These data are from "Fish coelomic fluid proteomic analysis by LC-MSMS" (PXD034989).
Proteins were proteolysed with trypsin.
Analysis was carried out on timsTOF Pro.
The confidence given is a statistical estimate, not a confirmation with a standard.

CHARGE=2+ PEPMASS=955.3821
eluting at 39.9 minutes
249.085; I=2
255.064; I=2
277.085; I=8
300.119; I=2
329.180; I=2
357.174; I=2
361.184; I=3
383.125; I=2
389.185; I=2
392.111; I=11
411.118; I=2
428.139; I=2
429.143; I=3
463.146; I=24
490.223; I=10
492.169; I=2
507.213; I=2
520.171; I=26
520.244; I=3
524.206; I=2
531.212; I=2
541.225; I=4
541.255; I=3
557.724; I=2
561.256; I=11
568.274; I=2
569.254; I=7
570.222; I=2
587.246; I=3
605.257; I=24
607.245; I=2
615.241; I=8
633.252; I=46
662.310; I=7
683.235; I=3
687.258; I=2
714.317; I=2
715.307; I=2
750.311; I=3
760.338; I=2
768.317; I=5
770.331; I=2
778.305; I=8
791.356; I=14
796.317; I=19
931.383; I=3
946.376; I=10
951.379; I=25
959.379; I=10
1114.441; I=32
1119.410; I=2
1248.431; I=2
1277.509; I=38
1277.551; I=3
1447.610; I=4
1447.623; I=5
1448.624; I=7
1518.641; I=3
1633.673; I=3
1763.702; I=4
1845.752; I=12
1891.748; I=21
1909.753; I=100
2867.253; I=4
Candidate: M(ox)EDAGIYYC(cam)ETAEEGR
ID confidence: very strong, 99%
Modified residues: oxidation on M1 and carbamidomethylation on C9 | Chemical formula: C78H116N20O32S2 | Theoretical neutral mass: 1908.7506 Da | Precursor error: -0.5 ppm | Bonds covered: 12 of 15 | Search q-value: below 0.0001 | Order not shown by the fragments: M1-E2, E14-R16
Explained peaks:
y3 +EGR 361.184
y4 +E 490.223
y5 +A 561.256
y6 +T 662.310
y7 +E 791.356
y8 +C(cam) 951.379
y9 +Y 1114.441
y9^2+ 557.724
y10 +Y 1277.509
y12 +GI 1447.610
y13 +A 1518.641
y14 +D 1633.673
b2 +M(ox)E 277.085
b3 +D 392.111
b4 +A 463.146
b5 +G 520.171
b6 +I 633.252
b7 +Y 796.317
b8 +Y 959.379
b9 +C(cam) 1119.410
y12-18^2+ 715.307
b6-64 569.254
b6-18 615.241
b7-18 778.305
a6 605.257
a7 768.317
a8 931.383
precursor-18^2+ 946.376
precursor 1909.753
internal-DAGI 357.174